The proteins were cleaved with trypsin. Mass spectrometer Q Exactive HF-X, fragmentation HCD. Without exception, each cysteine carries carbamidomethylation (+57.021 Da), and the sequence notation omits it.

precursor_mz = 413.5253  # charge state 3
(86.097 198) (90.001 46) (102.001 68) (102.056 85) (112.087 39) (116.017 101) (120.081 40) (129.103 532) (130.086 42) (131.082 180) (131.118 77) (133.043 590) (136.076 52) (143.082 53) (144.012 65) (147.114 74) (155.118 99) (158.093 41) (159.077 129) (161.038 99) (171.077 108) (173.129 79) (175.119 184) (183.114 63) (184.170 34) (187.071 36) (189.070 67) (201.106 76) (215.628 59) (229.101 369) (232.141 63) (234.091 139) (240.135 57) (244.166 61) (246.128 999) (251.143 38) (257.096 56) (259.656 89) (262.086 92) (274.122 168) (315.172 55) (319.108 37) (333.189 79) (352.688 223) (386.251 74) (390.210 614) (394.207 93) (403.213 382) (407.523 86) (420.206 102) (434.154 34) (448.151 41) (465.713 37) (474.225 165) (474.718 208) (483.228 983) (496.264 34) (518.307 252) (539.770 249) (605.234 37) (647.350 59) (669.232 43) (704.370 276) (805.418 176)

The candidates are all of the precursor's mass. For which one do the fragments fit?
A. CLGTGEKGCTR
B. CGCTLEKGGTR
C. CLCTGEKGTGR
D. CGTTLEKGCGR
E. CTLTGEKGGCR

The answer is C.

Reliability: high, 99%
Fragment ions:
86.097 → immonium L/I
102.056 → immonium E
112.087 → immonium R-NH3
131.082 → TG-CO internal
133.043 → a1
158.093 → y1-NH3
159.077 → TG internal
175.119 → y1
187.071 → GE internal
232.141 → y2
234.091 → CT-CO internal
246.128 → a2
251.143 → y5-NH3(2+)
259.656 → y5(2+)
262.086 → CT internal
274.122 → b2
319.108 → CTG internal
333.189 → y3
352.688 → y7(2+)
390.210 → y4
394.207 → y8-H2O(2+)
403.213 → y8(2+)
407.523 → parent-H2O(3+)
434.154 → b3
448.151 → CTGE internal
474.225 → y9-H2O(2+)
474.718 → y9-NH3(2+)
483.228 → y9(2+)
518.307 → y5
539.770 → y10(2+)
647.350 → y6
704.370 → y7
805.418 → y8